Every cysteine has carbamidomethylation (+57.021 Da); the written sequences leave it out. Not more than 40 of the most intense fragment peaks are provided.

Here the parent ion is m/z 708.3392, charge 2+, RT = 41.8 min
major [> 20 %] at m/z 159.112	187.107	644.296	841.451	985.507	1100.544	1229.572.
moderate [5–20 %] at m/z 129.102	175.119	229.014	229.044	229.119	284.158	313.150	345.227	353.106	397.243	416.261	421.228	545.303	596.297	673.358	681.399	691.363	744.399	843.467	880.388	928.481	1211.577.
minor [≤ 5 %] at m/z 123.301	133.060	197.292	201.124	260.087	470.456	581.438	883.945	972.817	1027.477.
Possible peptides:
1) SVEDGSPAQEAGLR, 0.99
Modified residues: none
Mass error: -3.5 ppm
Intensity explained: 63%
Protein: Microtubule-associated serine/threonine-protein kinase 3 (MAST3, O60307)
Organism: Homo sapiens
Residues the ladder does not order: S1-V2, E3-D4, G12-L13
Fragment annotation:
* 175.119 = y1
* 345.227 = y3
* 416.261 = y4
* 545.303 = y5
* 673.358 = y6
* 744.399 = y7
* 841.451 = y8
* 421.228 = y8++
* 928.481 = y9
* 985.507 = y10
* 1229.572 = y12
* 187.107 = b2
* 159.112 = a2
* 201.124 = internal VE-CO
* 229.119 = internal VE
* 260.087 = internal DGS
* 313.150 = internal GSPA

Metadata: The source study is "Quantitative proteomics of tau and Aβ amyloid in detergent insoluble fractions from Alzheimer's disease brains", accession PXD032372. The sample originates from Homo sapiens. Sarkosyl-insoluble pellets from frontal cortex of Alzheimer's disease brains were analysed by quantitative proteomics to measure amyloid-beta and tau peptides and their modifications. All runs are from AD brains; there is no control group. Experimental condition: material: frontal cortex; clinical group: Alzheimer's disease. Proteolytic enzyme: trypsin. The mass spectrometer used was Orbitrap Eclipse, with HCD as the fragmentation method.